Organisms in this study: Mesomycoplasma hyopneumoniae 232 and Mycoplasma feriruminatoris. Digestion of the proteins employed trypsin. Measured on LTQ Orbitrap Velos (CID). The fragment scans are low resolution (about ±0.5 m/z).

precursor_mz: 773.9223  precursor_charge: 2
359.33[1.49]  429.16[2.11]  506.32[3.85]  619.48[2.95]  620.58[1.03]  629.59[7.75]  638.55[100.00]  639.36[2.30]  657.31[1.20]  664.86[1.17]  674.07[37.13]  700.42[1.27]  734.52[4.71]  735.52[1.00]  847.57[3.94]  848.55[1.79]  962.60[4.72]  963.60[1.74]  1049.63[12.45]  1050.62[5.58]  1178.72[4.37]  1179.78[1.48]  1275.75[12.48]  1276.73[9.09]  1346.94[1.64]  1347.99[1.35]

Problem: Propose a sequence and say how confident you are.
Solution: {"ISAPESDLDIFVIK": "99%"}

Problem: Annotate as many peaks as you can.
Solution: 359.33 y(3); 506.32 y(4); 619.48 y(5); 620.58 y(5) iso1; 629.59 y(11)-H2O++; 638.55 y(11)++; 674.07 y(12)++; 700.42 b(7); 734.52 y(6); 735.52 y(6) iso1; 847.57 y(7); 848.55 y(7) iso1; 962.60 y(8); 963.60 y(8) iso1; 1049.63 y(9); 1050.62 y(9) iso1; 1178.72 y(10); 1179.78 y(10) iso1; 1275.75 y(11); 1276.73 y(11) iso1

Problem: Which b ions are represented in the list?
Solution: b7.

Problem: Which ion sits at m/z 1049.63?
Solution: The ion observed at m/z 1049.63 is y(9). It represents the last 9 residues (SDLDIFVIK), charge 1+.

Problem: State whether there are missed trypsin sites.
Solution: No missed sites.

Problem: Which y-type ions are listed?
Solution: y3, y4, y5, y6, y7, y8, y9, y10, y11 and y12.